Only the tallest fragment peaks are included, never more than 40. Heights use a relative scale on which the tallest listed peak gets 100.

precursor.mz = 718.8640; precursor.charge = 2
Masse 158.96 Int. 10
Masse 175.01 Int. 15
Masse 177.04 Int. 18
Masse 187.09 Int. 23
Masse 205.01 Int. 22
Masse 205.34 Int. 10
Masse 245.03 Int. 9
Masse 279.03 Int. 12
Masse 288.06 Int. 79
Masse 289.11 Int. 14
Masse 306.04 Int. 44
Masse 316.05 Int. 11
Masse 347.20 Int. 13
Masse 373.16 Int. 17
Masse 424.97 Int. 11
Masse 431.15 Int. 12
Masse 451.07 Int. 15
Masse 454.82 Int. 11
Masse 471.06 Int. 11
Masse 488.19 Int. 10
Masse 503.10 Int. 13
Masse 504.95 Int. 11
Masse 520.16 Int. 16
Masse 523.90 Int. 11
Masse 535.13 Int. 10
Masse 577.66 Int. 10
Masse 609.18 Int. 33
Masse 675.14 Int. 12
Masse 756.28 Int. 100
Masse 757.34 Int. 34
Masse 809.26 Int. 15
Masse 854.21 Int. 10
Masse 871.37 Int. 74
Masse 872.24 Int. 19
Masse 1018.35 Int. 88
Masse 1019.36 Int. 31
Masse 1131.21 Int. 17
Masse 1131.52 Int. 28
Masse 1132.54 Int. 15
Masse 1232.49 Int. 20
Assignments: 175.01 -> y(1), 177.04 -> a(2), 187.09 -> b(2)-H2O, 205.01 -> b(2), 288.06 -> b(3)-H2O, 306.04 -> b(3), 451.07 -> y(3), 535.13 -> y(4)-NH3, 609.18 -> y(5), 756.28 -> y(6), 757.34 -> y(6) 13C, 854.21 -> y(7)-NH3, 871.37 -> y(7), 872.24 -> y(7) 13C, 1018.35 -> y(8), 1019.36 -> y(8) 13C, 1131.52 -> y(9), 1132.54 -> y(9) 13C, 1232.49 -> y(10)
Proposed peptide: GFTLFDFGTLYR - confident, 99%
Modifications: none | Monoisotopic mass: 1435.7136 Da | Matched intensity: 73% | Bond coverage: 8 of 11 | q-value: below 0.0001 | From protein: Methyltransferase FkbM family (Tery_2169, Q113C2) | Species: Trichodesmium erythraeum | Precursor neutral mass: 1435.713 Da | Stretches of unproven order: G1-F2, G8-T9, L10-Y11

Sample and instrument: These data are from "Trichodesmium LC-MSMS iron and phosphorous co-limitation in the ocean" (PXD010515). Species of origin: Trichodesmium erythraeum IMS101. The protease here was trypsin. MS instrument: Orbitrap Fusion. Fragment masses are of low resolution, good to about 0.5 m/z.